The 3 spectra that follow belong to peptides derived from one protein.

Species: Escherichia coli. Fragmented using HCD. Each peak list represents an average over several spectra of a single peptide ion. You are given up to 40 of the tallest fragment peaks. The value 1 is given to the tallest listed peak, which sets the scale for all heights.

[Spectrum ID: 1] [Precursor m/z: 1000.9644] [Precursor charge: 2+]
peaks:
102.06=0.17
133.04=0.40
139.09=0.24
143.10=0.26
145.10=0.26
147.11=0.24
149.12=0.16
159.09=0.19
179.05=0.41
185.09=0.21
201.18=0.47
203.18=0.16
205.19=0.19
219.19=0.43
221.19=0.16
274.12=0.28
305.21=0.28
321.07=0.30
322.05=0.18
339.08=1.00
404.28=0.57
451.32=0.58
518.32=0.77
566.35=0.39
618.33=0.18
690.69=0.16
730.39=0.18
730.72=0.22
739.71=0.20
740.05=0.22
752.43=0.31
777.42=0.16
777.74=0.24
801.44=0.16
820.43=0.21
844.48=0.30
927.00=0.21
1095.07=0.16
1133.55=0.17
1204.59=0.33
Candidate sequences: {"[+304.2054]-VNPTQC[+57.0215]EALTMLC[+57.0215]C[+57.0215]": "almost certain, 99%"}
Peak annotations: 179.05 is y1, 339.08 is y2, 404.28 is b1, 518.32 is b2, 844.48 is b5, 1133.55 is b7, 1204.59 is b8, 321.07 is y2-H2O, 102.06 is immonium E, 133.04 is immonium C(cam), 305.21 is tag ion

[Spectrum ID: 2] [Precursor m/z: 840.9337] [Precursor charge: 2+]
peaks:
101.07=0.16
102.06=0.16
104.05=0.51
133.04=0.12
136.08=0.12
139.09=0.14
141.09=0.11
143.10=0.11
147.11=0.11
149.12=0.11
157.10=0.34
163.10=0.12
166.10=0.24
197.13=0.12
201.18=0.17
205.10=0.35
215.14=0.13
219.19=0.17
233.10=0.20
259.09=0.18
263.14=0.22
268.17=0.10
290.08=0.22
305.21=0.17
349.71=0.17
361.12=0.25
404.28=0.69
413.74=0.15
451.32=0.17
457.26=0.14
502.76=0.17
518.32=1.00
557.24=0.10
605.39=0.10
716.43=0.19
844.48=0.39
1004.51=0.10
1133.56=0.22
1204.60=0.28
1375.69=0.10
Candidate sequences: {"[+304.2054]-VNPTQC[+57.0215]EALTML": "almost certain, 99%"}
Peak annotations: 263.14 is y2, 404.28 is b1, 518.32 is b2, 716.43 is b4, 844.48 is b5, 1004.51 is b6, 1133.56 is b7, 1204.60 is b8, 197.13 is internal LT-H2O, 205.10 is internal TM-CO, 215.14 is internal LT, 233.10 is internal TM, 290.08 is internal C[+57.0215]E, 361.12 is internal C[+57.0215]EA, 101.07 is immonium Q, 102.06 is immonium E, 104.05 is immonium M, 133.04 is immonium C(cam), 305.21 is tag ion

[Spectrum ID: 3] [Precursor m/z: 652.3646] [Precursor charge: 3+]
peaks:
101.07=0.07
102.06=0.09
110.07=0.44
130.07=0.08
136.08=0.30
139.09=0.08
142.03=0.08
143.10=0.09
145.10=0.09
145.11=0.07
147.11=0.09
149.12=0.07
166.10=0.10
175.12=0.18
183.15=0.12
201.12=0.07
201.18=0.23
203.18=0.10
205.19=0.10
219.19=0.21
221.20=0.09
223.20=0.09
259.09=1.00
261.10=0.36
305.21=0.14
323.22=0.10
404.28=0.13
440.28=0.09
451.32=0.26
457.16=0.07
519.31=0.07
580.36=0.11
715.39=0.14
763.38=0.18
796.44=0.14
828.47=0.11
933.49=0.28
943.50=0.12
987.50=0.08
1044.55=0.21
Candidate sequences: {"[+304.2054]-VN[+0.9840]EDLGLLSEEK[+304.2054]": "almost certain, 99%"}
Peak annotations: 451.32 is y1, 580.36 is y2, 796.44 is y4, 404.28 is b1, 519.31 is b2, 763.38 is b4, 933.49 is b6, 102.06 is immonium E, 305.21 is tag ion

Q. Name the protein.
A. Fumarate hydratase class II (fumC, P05042).

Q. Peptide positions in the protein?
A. VNEDLGLLSEEK (58-69), VNPTQCEALTML (325-336), VNPTQCEALTMLCC (325-338).

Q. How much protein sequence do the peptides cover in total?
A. The sequence coverage is 26 of 467 residues, equal to 6%.